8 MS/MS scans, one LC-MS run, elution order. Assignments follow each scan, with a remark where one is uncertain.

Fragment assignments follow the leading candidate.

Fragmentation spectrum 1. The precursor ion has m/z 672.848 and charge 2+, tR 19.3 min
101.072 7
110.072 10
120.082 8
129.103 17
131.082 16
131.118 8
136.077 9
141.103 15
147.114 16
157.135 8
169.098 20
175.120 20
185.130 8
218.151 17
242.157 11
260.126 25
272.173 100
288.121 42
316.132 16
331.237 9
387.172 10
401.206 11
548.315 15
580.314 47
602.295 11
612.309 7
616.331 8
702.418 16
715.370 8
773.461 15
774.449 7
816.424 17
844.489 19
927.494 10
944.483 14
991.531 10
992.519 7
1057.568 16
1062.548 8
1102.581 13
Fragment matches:
175.12,y(1)
272.17,y(2)
602.30,y(5)
715.37,y(6)
816.42,y(7)
944.48,y(8)
1057.57,y(9)
288.12,b(2)
401.21,b(3)
612.31,b(5)-H2O
260.13,a(2)
101.07,imm Q
Proposed sequence: TE[+57.0215]LQTITNDPR
P(correct): 50%
Alternative assignments: [+57.0215]-TELQTITNDPR, 25%
Too few site-determining ions to place the modification firmly.

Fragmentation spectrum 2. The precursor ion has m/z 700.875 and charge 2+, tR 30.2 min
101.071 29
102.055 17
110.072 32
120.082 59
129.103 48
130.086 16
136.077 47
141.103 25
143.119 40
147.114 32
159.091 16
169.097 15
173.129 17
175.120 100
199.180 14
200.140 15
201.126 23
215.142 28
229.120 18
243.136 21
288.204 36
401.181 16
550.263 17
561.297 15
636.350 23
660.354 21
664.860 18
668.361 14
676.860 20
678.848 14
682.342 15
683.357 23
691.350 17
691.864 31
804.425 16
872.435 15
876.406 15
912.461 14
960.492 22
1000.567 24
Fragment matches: none
Proposed sequence: no reliable match

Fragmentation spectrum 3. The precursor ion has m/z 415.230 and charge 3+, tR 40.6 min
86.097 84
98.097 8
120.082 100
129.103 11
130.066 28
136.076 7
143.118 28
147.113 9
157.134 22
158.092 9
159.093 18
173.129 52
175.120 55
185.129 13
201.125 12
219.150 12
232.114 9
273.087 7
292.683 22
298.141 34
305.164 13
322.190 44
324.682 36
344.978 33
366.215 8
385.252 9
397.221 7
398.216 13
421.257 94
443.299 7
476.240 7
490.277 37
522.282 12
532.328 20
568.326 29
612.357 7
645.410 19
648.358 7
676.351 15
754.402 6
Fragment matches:
175.12,y(1)
322.19,y(2)
421.26,y(3)
568.33,y(4)
754.40,y(5)
522.28,y(7)++
201.13,b(2)
490.28,b(4)
676.35,b(5)
158.09,y(1)-NH3
305.16,y(2)-NH3
612.36,b(5)-CH4SO
173.13,a(2)
648.36,a(5)
86.10,imm L/I
120.08,imm F
159.09,imm W
Proposed sequence: SLK[+14.0157]M[+15.9949]WFVFR
P(correct): 90%
PTMs: methylation on K3 and oxidation on M4 | Calculated monoisotopic mass: 1242.6583 Da | From protein: Aromatic-L-amino-acid decarboxylase (DDC, P20711) | Residues whose order the peaks leave open: S1-L2, K3-M4

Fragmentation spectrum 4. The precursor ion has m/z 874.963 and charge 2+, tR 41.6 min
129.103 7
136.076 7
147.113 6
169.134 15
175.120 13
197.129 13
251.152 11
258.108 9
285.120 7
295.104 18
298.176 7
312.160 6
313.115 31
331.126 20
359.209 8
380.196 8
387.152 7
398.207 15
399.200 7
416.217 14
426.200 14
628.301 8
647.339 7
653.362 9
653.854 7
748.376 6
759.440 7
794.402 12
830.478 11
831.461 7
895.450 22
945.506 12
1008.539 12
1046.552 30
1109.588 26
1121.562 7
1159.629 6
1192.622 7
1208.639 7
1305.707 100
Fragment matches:
147.11,y(1)
647.34,y(6)
794.40,y(7)
895.45,y(8)
1008.54,y(9)
1109.59,y(10)
1305.71,y(12)
653.36,y(12)++
331.13,b(4)
129.10,y(1)-H2O
313.12,b(4)-H2O
426.20,b(5)-H2O
169.13,int. PV-CO
197.13,int. PV
298.18,int. SIP
Proposed sequence: EGGSIPVTLTFQE[+14.0157]ATGK
P(correct): 80%

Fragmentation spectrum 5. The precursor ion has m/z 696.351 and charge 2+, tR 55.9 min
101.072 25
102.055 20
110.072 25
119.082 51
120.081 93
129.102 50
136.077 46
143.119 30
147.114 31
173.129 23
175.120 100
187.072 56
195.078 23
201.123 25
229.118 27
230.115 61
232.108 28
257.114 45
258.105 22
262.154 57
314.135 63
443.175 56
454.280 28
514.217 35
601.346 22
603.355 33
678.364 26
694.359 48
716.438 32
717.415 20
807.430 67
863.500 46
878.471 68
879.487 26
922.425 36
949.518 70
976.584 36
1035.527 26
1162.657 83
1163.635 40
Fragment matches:
175.12,y(1)
694.36,y(5)
807.43,y(6)
878.47,y(7)
949.52,y(8)
257.11,b(2)
314.14,b(3)
443.18,b(4)
514.22,b(5)
229.12,a(2)
102.06,imm E
136.08,imm Y
Proposed sequence: [+27.9949]-DLGEAALNEYLR
P(correct): 85%
PTMs: formylation on the N-terminus | Calculated monoisotopic mass: 1390.6729 Da | From protein: Cytosolic 10-formyltetrahydrofolate dehydrogenase (ALDH1L1, O75891) | Residues whose order the peaks leave open: D1-L2, N8-L11

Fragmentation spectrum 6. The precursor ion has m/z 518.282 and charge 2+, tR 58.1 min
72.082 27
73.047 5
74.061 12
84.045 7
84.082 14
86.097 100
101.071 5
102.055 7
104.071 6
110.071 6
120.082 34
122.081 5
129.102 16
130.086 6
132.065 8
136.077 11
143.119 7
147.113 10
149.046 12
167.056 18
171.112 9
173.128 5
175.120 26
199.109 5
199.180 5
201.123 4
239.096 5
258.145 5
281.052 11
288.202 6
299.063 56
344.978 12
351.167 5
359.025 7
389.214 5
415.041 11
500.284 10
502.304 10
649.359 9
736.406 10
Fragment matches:
175.12,y(1)
389.21,y(3)
502.30,y(4)
649.36,y(5)
736.41,y(6)
199.11,b(2)
171.11,a(2)
72.08,imm V
74.06,imm T
86.10,imm L/I
120.08,imm F
Proposed sequence: [+27.9949]-GITSFLVDR
P(correct): 80%

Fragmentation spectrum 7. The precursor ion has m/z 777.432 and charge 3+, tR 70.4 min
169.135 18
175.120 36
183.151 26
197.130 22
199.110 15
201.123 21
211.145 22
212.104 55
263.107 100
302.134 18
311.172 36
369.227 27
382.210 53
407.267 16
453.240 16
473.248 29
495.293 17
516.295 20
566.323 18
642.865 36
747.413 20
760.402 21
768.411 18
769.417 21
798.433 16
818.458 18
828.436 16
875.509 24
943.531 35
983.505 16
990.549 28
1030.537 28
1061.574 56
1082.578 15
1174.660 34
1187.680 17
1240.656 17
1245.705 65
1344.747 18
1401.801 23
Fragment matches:
263.11,y(2)
473.25,y(4)
983.51,b(9)
1082.58,b(10)
199.11,y(2)-CH4SO
1174.66,y(11)-NH3
Proposed sequence: YAHLVDVGQVGVNVPIPVPLPM[+15.9949]
P(correct): 45%
Alternative assignments: YAHLVDVGQVGVNVPIPVPLP[+15.9949]M, 10%
Too few site-determining ions to place the modification firmly.

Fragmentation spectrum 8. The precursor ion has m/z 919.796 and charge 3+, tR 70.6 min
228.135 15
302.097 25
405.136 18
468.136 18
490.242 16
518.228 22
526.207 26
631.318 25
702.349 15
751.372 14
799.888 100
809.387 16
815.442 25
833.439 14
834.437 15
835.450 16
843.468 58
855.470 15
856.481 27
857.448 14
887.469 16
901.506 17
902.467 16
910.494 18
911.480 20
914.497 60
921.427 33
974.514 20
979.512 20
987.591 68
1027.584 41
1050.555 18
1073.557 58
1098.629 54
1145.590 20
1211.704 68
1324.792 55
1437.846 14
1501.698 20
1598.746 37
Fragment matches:
1073.56,y(8)
1501.70,y(12)
1598.75,y(13)
799.89,y(13)++
302.10,b(3)
887.47,y(6)-H2O
Proposed sequence: DADVQFLASVLPPDTDPAFFEH[+57.0215]LR
P(correct): 30%
Alternative assignments: DADVQFLASVLPPDTDPAFFE[+57.0215]HLR, 10%
Too few site-determining ions to place the modification firmly.

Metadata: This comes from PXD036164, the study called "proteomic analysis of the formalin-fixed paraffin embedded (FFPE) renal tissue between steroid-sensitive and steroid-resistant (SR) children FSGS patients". The biological material was derived from Homo sapiens. Sample details: material: kidney biopsy, formalin-fixed paraffin-embedded; clinical group: focal segmental glomerulosclerosis (children). Proteolysis was carried out with trypsin. Mass spectrometer: Q Exactive HF. Fragmentation method: HCD.